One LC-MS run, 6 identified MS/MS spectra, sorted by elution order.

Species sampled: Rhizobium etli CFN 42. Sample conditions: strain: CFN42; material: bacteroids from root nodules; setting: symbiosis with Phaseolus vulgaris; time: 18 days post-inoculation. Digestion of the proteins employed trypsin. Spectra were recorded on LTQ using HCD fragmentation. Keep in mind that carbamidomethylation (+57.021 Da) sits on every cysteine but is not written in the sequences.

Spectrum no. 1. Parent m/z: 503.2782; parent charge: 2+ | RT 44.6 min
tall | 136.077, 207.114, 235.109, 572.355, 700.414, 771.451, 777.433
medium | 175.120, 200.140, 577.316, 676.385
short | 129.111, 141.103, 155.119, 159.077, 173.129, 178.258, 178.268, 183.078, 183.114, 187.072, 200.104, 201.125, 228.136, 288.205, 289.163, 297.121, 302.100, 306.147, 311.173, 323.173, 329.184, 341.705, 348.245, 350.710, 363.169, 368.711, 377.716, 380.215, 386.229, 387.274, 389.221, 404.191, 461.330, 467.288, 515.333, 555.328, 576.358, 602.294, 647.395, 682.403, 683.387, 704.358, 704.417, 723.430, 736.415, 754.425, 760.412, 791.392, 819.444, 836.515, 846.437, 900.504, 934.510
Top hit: AYAQGQVIR
Assignment confidence: 99%
Monoisotopic mass: 1004.5403 Da
Bond coverage: 8 of 8
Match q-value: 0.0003
Protein: Phosphoribosylformylglycinamidine synthase subunit PurQ (purQ, Q2K7X5)
Residues the ladder does not order: none
Assignments: 136.08 immonium Y | 175.12 y1 | 200.10 AQ internal | 200.14 QV-28 internal | 207.11 a2 | 228.14 QV internal | 235.11 b2 | 288.21 y2 | 306.15 b3 | 350.71 y6^2 | 363.17 YAQ internal | 377.72 y7-17^2 | 386.23 y7^2 | 387.27 y3 | 515.33 y4 | 555.33 y5-17 | 572.36 y5 | 683.39 y6-17 | 700.41 y6 | 754.43 y7-17 | 771.45 y7 | 934.51 y8

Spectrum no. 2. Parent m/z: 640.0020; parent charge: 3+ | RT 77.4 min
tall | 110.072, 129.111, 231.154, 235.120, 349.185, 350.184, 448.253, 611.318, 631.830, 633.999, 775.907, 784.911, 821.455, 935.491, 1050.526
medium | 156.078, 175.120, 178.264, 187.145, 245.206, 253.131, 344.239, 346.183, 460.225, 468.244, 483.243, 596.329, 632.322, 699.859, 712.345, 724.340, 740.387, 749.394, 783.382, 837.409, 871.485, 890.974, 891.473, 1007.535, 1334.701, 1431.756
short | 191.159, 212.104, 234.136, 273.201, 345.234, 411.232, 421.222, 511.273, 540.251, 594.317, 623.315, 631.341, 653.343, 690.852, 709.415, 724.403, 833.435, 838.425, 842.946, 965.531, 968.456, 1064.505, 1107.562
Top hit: HPNIQSGRPWPQVAPPH
Assignment confidence: 90%
Monoisotopic mass: 1916.9758 Da
Bond coverage: 7 of 16
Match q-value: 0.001
Protein: NACHT C-terminal Alpha/Beta 2 domain-containing protein (RHE_PD00010, Q8KKT7)
Residues the ladder does not order: N3-Q12
Assignments: 110.07 immonium H | 156.08 y1 | 235.12 b2 | 253.13 y2 | 350.18 y3 | 421.22 y4 | 511.27 WPQV internal | 594.32 y16^3 | 634.00 p-18^3 | 690.85 b12-18^2 | 699.86 b12^2 | 740.39 b13-18^2 | 749.39 b13^2 | 775.91 b14-18^2 | 784.91 b14^2 | 833.44 b15^2 | 890.97 y16^2 | 891.47 y16^2 isotope

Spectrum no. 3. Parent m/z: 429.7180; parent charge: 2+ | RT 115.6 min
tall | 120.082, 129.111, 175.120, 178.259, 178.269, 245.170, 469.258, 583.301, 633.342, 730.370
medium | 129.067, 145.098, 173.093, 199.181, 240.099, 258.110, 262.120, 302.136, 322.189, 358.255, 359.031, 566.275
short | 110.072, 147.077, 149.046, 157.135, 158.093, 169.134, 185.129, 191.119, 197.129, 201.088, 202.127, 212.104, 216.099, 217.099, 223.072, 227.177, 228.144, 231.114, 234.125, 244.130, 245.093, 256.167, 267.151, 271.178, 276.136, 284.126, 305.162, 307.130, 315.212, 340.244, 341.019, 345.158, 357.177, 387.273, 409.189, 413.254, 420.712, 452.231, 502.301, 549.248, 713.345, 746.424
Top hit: GAFNFFR
Assignment confidence: 99%
Monoisotopic mass: 857.4184 Da
Bond coverage: 5 of 6
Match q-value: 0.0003
Protein: L-threonine dehydratase (ilvA, Q2K9D2)
Residues the ladder does not order: G1-A2
Assignments: 120.08 immonium F | 129.07 b2 | 158.09 y1-17 | 175.12 y1 | 234.13 FN-28 internal | 262.12 FN internal | 276.14 b3 | 305.16 y2-17 | 322.19 y2 | 357.18 y5-17^2 | 409.19 FNF internal | 420.71 p-18^2 | 452.23 y3-17 | 469.26 y3 | 566.28 y4-17 | 583.30 y4 | 713.35 y5-17 | 730.37 y5

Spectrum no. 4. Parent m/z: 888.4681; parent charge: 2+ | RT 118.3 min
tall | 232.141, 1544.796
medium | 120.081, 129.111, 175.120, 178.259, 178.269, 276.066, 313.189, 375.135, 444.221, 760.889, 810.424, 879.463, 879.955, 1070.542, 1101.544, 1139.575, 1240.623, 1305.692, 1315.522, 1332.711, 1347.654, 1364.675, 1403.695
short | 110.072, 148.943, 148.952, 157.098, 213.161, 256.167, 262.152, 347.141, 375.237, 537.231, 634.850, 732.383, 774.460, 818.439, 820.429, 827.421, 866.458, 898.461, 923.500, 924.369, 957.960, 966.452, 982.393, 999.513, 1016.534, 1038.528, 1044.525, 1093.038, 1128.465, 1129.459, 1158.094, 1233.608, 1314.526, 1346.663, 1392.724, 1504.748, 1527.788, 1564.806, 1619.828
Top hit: GVVGVNYATAMLRPDGR
Assignment confidence: 99%
Monoisotopic mass: 1774.9148 Da
Bond coverage: 8 of 16
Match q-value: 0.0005
Protein: Membrane dipeptidase protein (RHE_CH03991, Q2K351)
Residues the ladder does not order: G1-V2, N6-A8, T9-R13, P14-D15
Assignments: 157.10 b2 | 175.12 y1 | 232.14 y2 | 256.17 b3 | 313.19 b4 | 444.22 y4 | 732.38 y13^2 | 760.89 y14^2 | 810.42 y15^2 | 827.42 y7-17 | 879.46 p-18^2 | 879.96 p-17^2 | 898.46 y8-17 | 999.51 y9-17 | 1016.53 y9 | 1070.54 y10-17 | 1233.61 y11-17 | 1332.71 b13 | 1346.66 y12-18 | 1347.65 y12-17 | 1364.68 y12 | 1544.80 b15 | 1619.83 y15
Probable second peptide in the scan: CDVYTTDQSGLYSLR, charge 2, m/z 889.41; its peaks: 276.07 b2 | 375.14 b3 | 375.24 y3 | 923.50 y8 | 1038.53 y9 | 1139.58 y10 | 1240.62 y11 | 1403.70 y12

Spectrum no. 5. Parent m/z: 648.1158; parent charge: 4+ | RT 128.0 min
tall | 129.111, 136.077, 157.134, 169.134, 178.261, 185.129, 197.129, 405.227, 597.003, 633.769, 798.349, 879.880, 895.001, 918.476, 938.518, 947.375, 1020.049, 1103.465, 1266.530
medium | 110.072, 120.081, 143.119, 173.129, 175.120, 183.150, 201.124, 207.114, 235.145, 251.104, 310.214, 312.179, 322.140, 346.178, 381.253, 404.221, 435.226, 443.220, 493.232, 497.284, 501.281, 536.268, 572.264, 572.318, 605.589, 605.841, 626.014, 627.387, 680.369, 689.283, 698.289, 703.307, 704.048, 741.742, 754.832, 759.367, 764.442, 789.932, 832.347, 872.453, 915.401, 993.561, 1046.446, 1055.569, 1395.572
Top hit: GIPVIAYSPIEQGHILHHPELIR
Assignment confidence: 90%
Monoisotopic mass: 2588.4227 Da
Bond coverage: 10 of 22
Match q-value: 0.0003
Protein: Oxidoreductase protein (RHE_CH02788, Q2K6H9)
Residues the ladder does not order: G1-I2, P3-V4, P9-I10, E11-H17, P19-I22
Assignments: 110.07 immonium H | 136.08 immonium Y | 143.12 a2 | 175.12 y1 | 310.21 IPV internal | 322.14 AYS internal | 381.25 PVIA internal | 435.23 IAYS internal | 597.00 y15^3 | 605.59 y21^4 | 605.84 y21^4 isotope | 626.01 y16^3 | 627.39 y5 | 680.37 y17^3 | 704.05 y18^3 | 741.74 y19^3 | 764.44 y6 | 789.93 y13^2 | 895.00 y15^2 | 938.52 y16^2 | 1020.05 y17^2 | 1055.57 y18^2

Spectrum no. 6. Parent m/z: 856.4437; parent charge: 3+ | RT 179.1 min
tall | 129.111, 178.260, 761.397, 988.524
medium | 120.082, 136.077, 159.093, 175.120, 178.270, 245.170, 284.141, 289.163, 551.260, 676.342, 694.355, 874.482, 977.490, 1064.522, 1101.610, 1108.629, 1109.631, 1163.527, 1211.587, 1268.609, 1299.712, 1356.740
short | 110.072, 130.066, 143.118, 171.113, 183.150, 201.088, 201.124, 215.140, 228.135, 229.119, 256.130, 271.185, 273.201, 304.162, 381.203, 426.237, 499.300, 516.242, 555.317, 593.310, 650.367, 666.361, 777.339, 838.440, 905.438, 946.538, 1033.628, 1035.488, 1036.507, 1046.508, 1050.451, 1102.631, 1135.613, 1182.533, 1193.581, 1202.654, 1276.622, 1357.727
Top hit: GIHGDLTPWSFGPTLNLPIFDGGR
Assignment confidence: 99%
Monoisotopic mass: 2566.2969 Da
Bond coverage: 15 of 23
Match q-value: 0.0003
Protein: Nodulation protein (Outer membrane efflux protein) (nodTch, Q2K4R6)
Residues the ladder does not order: G1-I2, H3-L6, P8-W9, P18-I19, F20-D21
Assignments: 110.07 immonium H | 120.08 immonium F | 143.12 a2 | 159.09 immonium W | 171.11 b2 | 175.12 y1 | 201.12 DL-28 internal | 215.14 LT internal | 228.14 LN internal | 229.12 DL internal | 256.13 GPT internal | 284.14 PW internal | 289.16 y3 | 381.20 y7^2 | 426.24 PTLN internal | 551.26 y5 | 593.31 b6 | 666.36 a7 | 676.34 b7-18 | 694.36 b7 | 761.40 y7 | 874.48 y8 | 977.49 b9 | 988.52 y9 | 1046.51 b10-18 | 1064.52 b10 | 1101.61 y10 | 1193.58 b11-18 | 1202.65 y11 | 1211.59 b11 | 1268.61 b12 | 1299.71 y12 | 1356.74 y13